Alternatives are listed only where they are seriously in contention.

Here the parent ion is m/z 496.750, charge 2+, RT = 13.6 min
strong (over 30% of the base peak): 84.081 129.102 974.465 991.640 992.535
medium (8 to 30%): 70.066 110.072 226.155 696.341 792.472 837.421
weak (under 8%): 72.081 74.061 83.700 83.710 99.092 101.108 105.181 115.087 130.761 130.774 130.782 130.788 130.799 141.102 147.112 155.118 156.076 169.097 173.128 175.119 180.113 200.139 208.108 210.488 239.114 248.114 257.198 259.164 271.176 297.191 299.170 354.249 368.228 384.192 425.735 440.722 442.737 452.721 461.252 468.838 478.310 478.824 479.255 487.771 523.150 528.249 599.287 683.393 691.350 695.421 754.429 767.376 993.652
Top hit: QPAPASREH
Match confidence: 0.99
Close rivals: none found
Theoretical neutral mass: 991.4835 Da
Explained intensity: 17%
Bond coverage: 5 of 8
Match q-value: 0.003
Source protein: Pro-interleukin-16 (IL16, Q14005)
Order not fixed by the main ion series: Q1-P2, S6-E8
Peak assignments:
- 70.066: P immonium
- 110.072: H immonium
- 156.076: y1
- 208.108: b2-H2O
- 384.192: y7^2
- 528.249: y4
- 599.287: y5
- 691.350: b7-NH3
- 696.341: y6
- 767.376: y7
- 837.421: b8

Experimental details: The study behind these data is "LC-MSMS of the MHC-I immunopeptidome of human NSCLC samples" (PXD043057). Organism: Homo sapiens. Experimental condition: material: lung tumor tissue; clinical group: non-small cell lung carcinoma; extract: MHC class I immunoprecipitation (W6/32), eluted peptides. The peptides were analyzed without enzymatic digestion. Acquisition instrument: orbitrap.